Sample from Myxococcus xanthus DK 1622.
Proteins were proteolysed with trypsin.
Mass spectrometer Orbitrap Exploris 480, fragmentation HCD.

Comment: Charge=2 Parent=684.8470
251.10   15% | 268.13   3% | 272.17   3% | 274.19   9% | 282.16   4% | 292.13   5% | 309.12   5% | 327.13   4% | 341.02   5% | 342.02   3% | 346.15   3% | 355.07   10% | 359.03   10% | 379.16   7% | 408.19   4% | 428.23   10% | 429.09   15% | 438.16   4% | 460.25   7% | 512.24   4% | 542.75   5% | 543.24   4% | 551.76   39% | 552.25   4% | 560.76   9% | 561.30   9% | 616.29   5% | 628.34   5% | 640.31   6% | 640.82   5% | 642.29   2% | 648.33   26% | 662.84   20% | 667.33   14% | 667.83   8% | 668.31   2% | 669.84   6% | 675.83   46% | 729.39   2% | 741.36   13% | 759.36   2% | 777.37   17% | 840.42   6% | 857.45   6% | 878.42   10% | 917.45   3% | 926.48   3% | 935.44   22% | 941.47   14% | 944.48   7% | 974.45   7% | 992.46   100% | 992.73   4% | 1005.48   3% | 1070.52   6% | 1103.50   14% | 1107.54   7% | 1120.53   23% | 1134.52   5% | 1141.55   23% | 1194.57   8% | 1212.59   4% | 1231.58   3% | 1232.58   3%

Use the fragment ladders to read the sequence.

The precursor, m/z 684.8470 with charge state 2+, has neutral mass 1367.679 Da.

y ions in order from the C-terminus, measured from water plus a proton (19.018):
y(n) 512.24: +493.22 = residues left unassigned
y(n) 640.31: +128.07 = a mass that would fit Q, or A + G
y(n) 741.36: +101.05 = T
y(n) 840.42: +99.06 = V
y(n) 941.47: +101.05 = T
y(n) 1070.52: +129.05 = E
y(n) 1141.55: +71.03 = A
Mass difference, last y ion to MH+: 227.14 = a mass that would fit A + R, or L/I + N, or Q + V

The b series is read from the N-terminus and starts from a proton (1.007):
b(n) 428.23: +427.22 = residues left unassigned
b(n) 628.34: +200.11 = a mass that would fit L/I + S, or T + V
b(n) 729.39: +101.05 = T
b(n) 857.45: +128.06 = a mass that would fit Q, or A + G
b(n) 944.48: +87.03 = S
b(n) 1107.54: +163.06 = Y
b(n) 1194.57: +87.03 = S
From the final b ion to the whole peptide (MH+ minus water): 156.11 = R

Putting the steps together: (227.14 Da)AETVT(128.06 Da)SYSR. This is not a full sequence.

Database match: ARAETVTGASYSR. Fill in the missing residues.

AR accounts for the 227.14 gap (calc. 227.138).
GA accounts for the 128.06 gap (calc. 128.059).
Peptide mass: 1367.679 Da (calculated).

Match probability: 99%
Peak assignments:
| m/z | ion |
|---|---|
| 512.24 | y4 |
| 640.31 | y6 |
| 741.36 | y7 |
| 840.42 | y8 |
| 941.47 | y9 |
| 1070.52 | y10 |
| 1141.55 | y11 |
| 428.23 | b4 |
| 628.34 | b6 |
| 729.39 | b7 |
| 857.45 | b9 |
| 944.48 | b10 |
| 1107.54 | b11 |
| 1194.57 | b12 |
| 408.19 | y3-NH3 |
| 640.82 | y12-NH3++ |
| 282.16 | b3-NH3 |
| 926.48 | b10-H2O |
| 675.83 | precursor-H2O++ |
| 379.16 | internal GASY |